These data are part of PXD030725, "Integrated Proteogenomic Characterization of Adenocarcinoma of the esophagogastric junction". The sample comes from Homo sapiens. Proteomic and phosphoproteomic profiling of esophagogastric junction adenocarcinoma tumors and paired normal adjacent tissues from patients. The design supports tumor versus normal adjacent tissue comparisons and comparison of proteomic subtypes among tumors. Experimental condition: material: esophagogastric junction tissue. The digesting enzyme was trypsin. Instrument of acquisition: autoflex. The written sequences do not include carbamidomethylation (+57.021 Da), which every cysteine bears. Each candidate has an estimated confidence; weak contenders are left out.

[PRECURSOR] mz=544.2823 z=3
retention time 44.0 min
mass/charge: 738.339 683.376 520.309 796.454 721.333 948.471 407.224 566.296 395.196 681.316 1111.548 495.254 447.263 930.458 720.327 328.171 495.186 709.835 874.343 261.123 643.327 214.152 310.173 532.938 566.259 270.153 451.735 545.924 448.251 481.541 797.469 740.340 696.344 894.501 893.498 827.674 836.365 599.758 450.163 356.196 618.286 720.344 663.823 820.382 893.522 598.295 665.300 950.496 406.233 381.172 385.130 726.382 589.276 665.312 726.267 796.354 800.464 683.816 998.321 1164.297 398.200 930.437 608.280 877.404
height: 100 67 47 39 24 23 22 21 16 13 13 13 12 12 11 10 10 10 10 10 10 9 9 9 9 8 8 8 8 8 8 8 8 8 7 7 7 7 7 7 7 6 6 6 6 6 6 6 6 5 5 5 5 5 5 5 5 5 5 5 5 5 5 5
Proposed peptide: KGPPDADGPLYLPYK
Probability: 99%
Elemental formula: C77H115N17O22
Precursor error: -9.3 ppm
Bonds covered: 9 of 14
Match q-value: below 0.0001
From protein: Isoform 2 of Ribosome-binding protein 1 (RRBP1, Q9P2E9-3)
Protein positions: 204-218
Organism: Homo sapiens
Observed mass: 1629.825 Da
Order not shown by the fragments: K1-D5, Y14-K15
Fragment assignments: 261.12 int PY, 310.17 y2+, 407.22 y3+, 447.26 y7++, 495.25 b5+, 520.31 y4+, 566.30 b6+, 681.32 b7+, 683.38 y5+, 720.33 b8-H2O+, 738.34 b8+, 796.45 y6+, 893.52 y7+, 930.46 b10-H2O+, 948.47 b10+, 1111.55 b11+